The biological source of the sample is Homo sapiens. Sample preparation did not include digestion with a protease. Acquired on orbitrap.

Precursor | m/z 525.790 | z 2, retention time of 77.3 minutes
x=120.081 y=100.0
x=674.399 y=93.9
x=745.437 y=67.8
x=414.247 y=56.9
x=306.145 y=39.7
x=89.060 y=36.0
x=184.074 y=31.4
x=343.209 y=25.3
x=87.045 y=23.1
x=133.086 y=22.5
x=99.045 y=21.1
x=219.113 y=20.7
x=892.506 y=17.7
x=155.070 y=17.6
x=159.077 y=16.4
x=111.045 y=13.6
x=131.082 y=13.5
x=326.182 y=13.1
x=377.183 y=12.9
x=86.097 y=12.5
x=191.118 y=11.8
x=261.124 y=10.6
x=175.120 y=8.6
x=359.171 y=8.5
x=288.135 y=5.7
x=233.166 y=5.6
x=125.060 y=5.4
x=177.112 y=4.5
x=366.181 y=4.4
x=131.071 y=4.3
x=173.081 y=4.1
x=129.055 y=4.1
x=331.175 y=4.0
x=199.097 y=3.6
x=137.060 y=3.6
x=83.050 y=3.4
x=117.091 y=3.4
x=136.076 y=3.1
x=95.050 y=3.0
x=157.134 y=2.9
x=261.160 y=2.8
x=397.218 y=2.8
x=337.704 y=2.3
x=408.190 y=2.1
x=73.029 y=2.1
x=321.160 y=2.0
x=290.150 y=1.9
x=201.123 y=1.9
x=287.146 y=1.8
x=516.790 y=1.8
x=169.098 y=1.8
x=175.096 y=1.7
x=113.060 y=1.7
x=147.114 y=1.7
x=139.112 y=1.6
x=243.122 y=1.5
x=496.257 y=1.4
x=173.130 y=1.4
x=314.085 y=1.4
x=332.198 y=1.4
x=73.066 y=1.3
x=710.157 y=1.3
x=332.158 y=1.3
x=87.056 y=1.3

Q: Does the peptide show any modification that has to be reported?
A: No reportable modification.

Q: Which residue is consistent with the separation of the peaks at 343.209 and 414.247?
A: Difference 71.038, in line with alanine (A) (residue mass 71.037).

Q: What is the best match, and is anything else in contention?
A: SAFAFLAPAR, probability 99%

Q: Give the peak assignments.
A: 175.120 [y1], 343.209 [y3], 414.247 [y4], 674.399 [y6], 337.704 [y6++], 745.437 [y7], 892.506 [y8], 159.077 [b2], 306.145 [b3], 377.183 [b4], 326.182 [y3-NH3], 397.218 [y4-NH3], 288.135 [b3-H2O], 359.171 [b4-H2O], 131.082 [a2], 516.790 [prec-H2O++], 169.098 [AP internal], 191.118 [AF-CO internal], 219.113 [AF internal], 233.166 [FL-CO internal], 261.160 [FL internal], 290.150 [AFA internal], 332.198 [AFL internal], 366.181 [FAF internal], 86.097 [immonium L/I], 120.081 [immonium F]

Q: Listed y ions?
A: y1, y3, y4, y6, y7 and y8.

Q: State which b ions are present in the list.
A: b2, b3 and b4.

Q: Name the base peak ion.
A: You are looking at immonium F at m/z 120.081, which corresponds to the immonium ion of phenylalanine.